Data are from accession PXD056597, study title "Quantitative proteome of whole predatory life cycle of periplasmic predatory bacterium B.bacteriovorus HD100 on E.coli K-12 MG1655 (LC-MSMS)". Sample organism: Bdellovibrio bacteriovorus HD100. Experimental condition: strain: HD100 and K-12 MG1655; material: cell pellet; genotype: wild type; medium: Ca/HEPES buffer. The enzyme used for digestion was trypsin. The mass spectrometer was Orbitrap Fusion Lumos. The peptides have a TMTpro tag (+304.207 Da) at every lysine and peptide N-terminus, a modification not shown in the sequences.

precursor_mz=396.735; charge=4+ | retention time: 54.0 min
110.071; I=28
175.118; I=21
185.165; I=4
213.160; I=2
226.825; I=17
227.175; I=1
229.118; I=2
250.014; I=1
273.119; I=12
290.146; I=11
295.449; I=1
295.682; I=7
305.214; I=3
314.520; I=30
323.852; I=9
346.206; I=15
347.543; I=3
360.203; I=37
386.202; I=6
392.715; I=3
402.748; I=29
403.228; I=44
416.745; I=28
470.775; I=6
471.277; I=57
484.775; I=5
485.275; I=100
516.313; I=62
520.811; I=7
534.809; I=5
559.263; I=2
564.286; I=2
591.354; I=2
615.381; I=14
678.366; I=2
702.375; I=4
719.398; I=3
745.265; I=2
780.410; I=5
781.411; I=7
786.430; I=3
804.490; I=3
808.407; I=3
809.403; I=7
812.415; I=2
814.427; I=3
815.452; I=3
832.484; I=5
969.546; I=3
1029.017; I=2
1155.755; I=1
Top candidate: EREIHVLLDR [likely] / EREIHVILDR [long shot]
The I/L forms fit the peaks equally well.
Fragment assignments under the best match:
b5++	485.275
y4+	516.313
y3+	403.228
b3++	360.203
b4++	416.745
immonium H	110.071
y1+	175.118
y5+	615.381
y2-NH3+	273.119
y2+	290.146
b5+++	323.852
b2++	295.682
y3-NH3+	386.202
b6++	534.809
b4+	832.484
b3-NH3+	702.375
int. VL-CO	185.165
a4+	804.490
whole tag	305.214
b4-NH3+	815.452
b3+	719.398
b5+	969.546
b7++	591.354
int. LD	229.118
int. VL	213.160
int. LL	227.175